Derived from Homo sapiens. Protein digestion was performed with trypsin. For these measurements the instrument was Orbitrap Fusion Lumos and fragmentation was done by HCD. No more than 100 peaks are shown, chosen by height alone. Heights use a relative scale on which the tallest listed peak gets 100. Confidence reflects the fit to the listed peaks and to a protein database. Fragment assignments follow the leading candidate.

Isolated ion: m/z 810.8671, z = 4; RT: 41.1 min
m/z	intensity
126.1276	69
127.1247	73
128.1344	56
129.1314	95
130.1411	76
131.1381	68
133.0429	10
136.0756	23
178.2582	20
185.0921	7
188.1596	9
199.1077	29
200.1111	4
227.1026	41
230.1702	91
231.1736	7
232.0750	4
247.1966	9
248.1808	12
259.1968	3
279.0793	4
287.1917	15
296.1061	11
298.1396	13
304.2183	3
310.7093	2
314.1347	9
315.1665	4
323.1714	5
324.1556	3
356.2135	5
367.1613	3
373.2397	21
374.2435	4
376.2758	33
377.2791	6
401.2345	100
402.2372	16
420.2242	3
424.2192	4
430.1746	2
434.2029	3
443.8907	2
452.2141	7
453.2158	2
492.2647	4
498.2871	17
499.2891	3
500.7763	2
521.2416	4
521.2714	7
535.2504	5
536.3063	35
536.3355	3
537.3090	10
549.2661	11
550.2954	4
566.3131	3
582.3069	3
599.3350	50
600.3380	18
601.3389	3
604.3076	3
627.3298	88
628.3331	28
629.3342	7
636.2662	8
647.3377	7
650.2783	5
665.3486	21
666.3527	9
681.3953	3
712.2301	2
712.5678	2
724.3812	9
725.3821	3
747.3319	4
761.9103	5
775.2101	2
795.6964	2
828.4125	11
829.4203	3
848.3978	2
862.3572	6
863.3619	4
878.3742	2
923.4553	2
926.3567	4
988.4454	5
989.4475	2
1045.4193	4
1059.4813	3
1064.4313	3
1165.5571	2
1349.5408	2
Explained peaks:
  401.2345 b2+
  129.1314 tag reporter
  230.1702 whole tag
  627.3298 b4+
  130.1411 tag reporter
  127.1247 tag reporter
  126.1276 tag reporter
  131.1381 tag reporter
  128.1344 tag reporter
  599.3350 a4+
  227.1026 internal PE
  536.3063 y2+
  376.2758 y1+
  199.1077 internal PE-CO
  628.3331 b4+ iso1
  136.0756 imm(Y)
  373.2397 a2+
  665.3486 y3+
  600.3380 a4+ iso1
  498.2871 b3+
  402.2372 b2+ iso1
  287.1917 b1+
  298.1396 internal PEA
  828.4125 y4+
  537.3090 y2+ iso1
  133.0429 imm(C(cam))
  724.3812 b5+
  314.1347 internal SPE
  666.3527 y3+ iso1
  647.3377 y3-H2O+
  231.1736 whole tag iso1
  185.0921 internal SP
  629.3342 b4+ iso2
  377.2791 y1+ iso1
  988.4454 y5+
  232.0750 internal AC[Carbamidomethyl]
  315.1665 internal NSL
  374.2435 a2+ iso1
  521.2416 y6-H2O++
  200.1111 internal PE-CO iso1
  324.1556 internal PEP
  259.1968 a1+
  829.4203 y4+ iso1
  601.3389 a4+ iso2
  1059.4813 y6+
  725.3821 b5+ iso1
  499.2891 b3+ iso1
  989.4475 y5+ iso1
Proposed sequence: [TMT6plex]-GNPEPPVSGEMDDNSLSPEAC[Carbamidomethyl]YEC[Carbamidomethyl]K[TMT6plex]
Probability: 90%
PTMs: a TMT 6/10/11-plex tag on the N-terminus, carbamidomethylation on C21, carbamidomethylation on C24 and a TMT 6/10/11-plex tag on K25; Monoisotopic mass: 3239.4463 Da; Precursor mass error: -2.2 ppm; Matched intensity: 85%; Bonds covered: 11 of 24; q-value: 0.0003; Residues whose order the peaks leave open: P6-E19